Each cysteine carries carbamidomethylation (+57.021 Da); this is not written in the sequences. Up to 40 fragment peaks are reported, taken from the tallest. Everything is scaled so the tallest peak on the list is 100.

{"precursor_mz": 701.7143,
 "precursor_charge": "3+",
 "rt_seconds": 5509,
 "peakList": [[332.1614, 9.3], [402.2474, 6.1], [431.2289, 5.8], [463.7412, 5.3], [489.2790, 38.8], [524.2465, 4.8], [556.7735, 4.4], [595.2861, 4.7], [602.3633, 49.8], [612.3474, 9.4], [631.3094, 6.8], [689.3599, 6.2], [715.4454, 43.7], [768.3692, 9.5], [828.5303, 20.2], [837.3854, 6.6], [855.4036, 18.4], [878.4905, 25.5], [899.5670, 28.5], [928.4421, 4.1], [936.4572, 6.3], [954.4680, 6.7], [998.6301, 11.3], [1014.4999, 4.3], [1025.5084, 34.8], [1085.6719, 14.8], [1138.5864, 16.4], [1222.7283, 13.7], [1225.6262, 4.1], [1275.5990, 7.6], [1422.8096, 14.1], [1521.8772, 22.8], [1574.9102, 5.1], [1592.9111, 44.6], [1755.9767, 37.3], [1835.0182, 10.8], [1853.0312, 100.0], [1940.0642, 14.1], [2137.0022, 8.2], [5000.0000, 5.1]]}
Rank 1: YSPYAVAEHSVALLLSLNR - firm
Modifications: none | Formula: C96H151N25O28 | Precursor error: +2.4 ppm | Share of listed intensity explained: 77% | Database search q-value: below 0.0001 | Precursor neutral mass: 2102.121 Da | Order not shown by the fragments: A7-E8, L17-R19
Annotation:
m/z 1853.0312: y17+
m/z 602.3633: y5+
m/z 1592.9111: y15+
m/z 715.4454: y6+
m/z 489.2790: y4+
m/z 1755.9767: y16+
m/z 899.5670: y8+
m/z 878.4905: y16++
m/z 1521.8772: y14+
m/z 828.5303: y7+
m/z 1085.6719: y10+
m/z 1422.8096: y13+
m/z 1940.0642: y18+
m/z 1222.7283: y11+
m/z 998.6301: y9+
m/z 1835.0182: y17-H2O+
m/z 332.1614: int. PYA
m/z 1275.5990: b12+
m/z 631.3094: int. PYAVAE
m/z 402.2474: y3+
m/z 431.2289: int. PYAV
m/z 1574.9102: y15-H2O+

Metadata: Species: Adineta vaga. The sample: material: whole animal soluble protein extract. Enzyme used for proteolysis: trypsin. Spectrometer: timsTOF Pro.